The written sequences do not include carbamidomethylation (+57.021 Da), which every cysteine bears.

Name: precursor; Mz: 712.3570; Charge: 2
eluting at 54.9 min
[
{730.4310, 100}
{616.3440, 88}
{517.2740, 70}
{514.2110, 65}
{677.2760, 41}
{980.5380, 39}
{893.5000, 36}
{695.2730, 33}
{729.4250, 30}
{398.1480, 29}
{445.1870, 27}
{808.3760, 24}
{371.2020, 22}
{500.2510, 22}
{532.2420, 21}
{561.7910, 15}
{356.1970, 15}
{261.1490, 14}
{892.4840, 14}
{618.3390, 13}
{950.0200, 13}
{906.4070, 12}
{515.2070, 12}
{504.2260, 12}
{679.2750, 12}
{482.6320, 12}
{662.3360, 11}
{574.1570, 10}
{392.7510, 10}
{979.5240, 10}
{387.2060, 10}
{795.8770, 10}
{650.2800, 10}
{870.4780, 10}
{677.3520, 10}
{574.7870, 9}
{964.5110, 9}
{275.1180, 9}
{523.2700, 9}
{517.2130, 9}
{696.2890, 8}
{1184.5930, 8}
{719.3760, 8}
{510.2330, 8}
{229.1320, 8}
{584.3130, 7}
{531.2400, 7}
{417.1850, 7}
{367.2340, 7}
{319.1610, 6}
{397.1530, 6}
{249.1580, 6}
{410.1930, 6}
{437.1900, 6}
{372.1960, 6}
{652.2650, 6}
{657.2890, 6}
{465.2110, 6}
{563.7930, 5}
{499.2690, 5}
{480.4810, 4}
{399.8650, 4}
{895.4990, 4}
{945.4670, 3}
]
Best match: (-17.03)-QFWSYLVQQNK, 99%
Mods: cyclisation to pyroglutamate on the N-terminus; Chemical formula: C68H94N16O18; Error: +4.4 ppm; Intensity explained: 43%; Backbone bonds with an ion: 5 of 10; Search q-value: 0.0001; Source protein: Probable malate:quinone oxidoreductase (mqo, A5FGX2); Taxon: Flavobacterium johnsoniae; Neutral mass: 1422.699 Da; Residues the ladder does not order: Q1-W3, Q8-K11
Explained peaks:
[
{730.4310, 100} (?)
{616.3440, 88} (y5)
{517.2740, 70} (y4)
{514.2110, 65} (b4-18)
{677.2760, 41} (b5-18)
{980.5380, 39} (?)
{893.5000, 36} (?)
{695.2730, 33} (b5)
{729.4250, 30} (y6)
{398.1480, 29} (?)
{445.1870, 27} (b3)
{808.3760, 24} (b6)
{371.2020, 22} (y3-18)
{500.2510, 22} (y4-17)
{532.2420, 21} (?)
{561.7910, 15} (?)
{356.1970, 15} (?)
{261.1490, 14} (?)
{892.4840, 14} (y7)
{618.3390, 13} (?)
{950.0200, 13} (?)
{906.4070, 12} (?)
{515.2070, 12} (?)
{504.2260, 12} (?)
{679.2750, 12} (?)
{482.6320, 12} (?)
{662.3360, 11} (?)
{574.1570, 10} (?)
{392.7510, 10} (?)
{979.5240, 10} (y8)
{387.2060, 10} (?)
{795.8770, 10} (?)
{650.2800, 10} (?)
{870.4780, 10} (?)
{677.3520, 10} (?)
{574.7870, 9} (y9-17^2+)
{964.5110, 9} (?)
{275.1180, 9} (?)
{523.2700, 9} (?)
{517.2130, 9} (?)
{696.2890, 8} (?)
{1184.5930, 8} (?)
{719.3760, 8} (?)
{510.2330, 8} (?)
{229.1320, 8} (?)
{584.3130, 7} (?)
{531.2400, 7} (?)
{417.1850, 7} (a3)
{367.2340, 7} (?)
{319.1610, 6} (?)
{397.1530, 6} (?)
{249.1580, 6} (?)
{410.1930, 6} (?)
{437.1900, 6} (?)
{372.1960, 6} (?)
{652.2650, 6} (?)
{657.2890, 6} (?)
{465.2110, 6} (?)
{563.7930, 5} (?)
{499.2690, 5} (?)
{480.4810, 4} (?)
{399.8650, 4} (?)
{895.4990, 4} (?)
{945.4670, 3} (?)
]

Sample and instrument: The biological material was derived from Flavobacterium johnsoniae. The protease here was trypsin. The peptides were measured on timsTOF Pro.